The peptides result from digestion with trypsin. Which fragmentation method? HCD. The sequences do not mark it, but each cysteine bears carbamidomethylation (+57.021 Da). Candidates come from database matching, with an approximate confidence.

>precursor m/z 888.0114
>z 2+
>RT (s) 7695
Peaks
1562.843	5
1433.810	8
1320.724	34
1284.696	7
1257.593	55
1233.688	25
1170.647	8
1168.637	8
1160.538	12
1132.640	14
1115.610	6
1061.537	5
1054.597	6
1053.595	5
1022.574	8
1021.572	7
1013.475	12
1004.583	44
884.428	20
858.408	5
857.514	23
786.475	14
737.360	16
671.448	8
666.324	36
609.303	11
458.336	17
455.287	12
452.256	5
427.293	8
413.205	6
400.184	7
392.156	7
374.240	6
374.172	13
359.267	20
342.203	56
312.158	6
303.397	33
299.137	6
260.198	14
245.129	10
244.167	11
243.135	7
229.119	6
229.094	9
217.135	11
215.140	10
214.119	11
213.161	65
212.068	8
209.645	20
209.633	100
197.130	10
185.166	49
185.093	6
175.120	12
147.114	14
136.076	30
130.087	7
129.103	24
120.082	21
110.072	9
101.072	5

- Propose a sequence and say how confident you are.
  LVELSTQFADNVVVLK, 0.90

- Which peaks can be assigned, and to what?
  Q immonium = 101.072 | F immonium = 120.082 | y1-H2O = 129.103 | y1-NH3 = 130.087 | y1 = 147.114 | a2 = 185.166 | b2 = 213.161 | internal NV = 214.119 | internal EL-CO = 215.140 | internal VE = 229.119 | internal EL = 243.135 | y2 = 260.198 | b3 = 342.203 | y3 = 359.267 | internal ADNV = 400.184 | a4 = 427.293 | b4 = 455.287 | y4 = 458.336 | y6 = 671.448 | y7 = 786.475 | y8 = 857.514 | y9 = 1004.583 | y10-NH3 = 1115.610 | y10 = 1132.640 | y11 = 1233.688 | y12 = 1320.724 | y13 = 1433.810 | y14 = 1562.843

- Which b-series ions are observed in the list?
  b2, b3 and b4.

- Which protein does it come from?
  Thioredoxin-2 (Trx2, Q9V429), residues 42 to 57.

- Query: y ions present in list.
  y1, y2, y3, y4, y6, y7, y8, y9, y10, y11, y12, y13 and y14.

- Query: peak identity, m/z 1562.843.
  m/z 1562.843 corresponds to y14, i.e. the last 14 residues (ELSTQFADNVVVLK), charge 1+.